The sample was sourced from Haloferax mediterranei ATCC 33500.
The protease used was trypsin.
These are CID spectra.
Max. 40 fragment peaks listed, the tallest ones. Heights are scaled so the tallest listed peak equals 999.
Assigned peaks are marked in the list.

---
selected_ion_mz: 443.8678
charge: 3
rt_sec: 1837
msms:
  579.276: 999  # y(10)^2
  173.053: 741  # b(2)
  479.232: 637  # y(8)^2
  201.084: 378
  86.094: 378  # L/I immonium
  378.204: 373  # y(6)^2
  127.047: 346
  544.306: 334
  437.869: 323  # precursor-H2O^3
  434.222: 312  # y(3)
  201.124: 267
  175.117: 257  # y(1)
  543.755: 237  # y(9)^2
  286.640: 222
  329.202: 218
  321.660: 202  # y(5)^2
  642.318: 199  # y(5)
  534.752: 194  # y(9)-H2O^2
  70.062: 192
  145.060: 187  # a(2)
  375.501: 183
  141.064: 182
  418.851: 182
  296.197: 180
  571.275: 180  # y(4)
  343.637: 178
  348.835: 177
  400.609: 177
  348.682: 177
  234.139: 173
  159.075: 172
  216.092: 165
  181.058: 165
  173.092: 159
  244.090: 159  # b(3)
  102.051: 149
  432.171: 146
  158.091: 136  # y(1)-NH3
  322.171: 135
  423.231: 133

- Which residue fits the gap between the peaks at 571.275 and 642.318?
  The gap equals 71.043 and corresponds to alanine (A), which has a residue mass of 71.037.

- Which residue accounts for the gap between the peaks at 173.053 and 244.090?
  Here the gap is 71.037, a match for alanine (A) with its residue mass of 71.037.

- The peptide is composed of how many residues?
  A total of 12 residues.

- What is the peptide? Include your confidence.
  GDAESDLAHQMR
Est. probability: 99%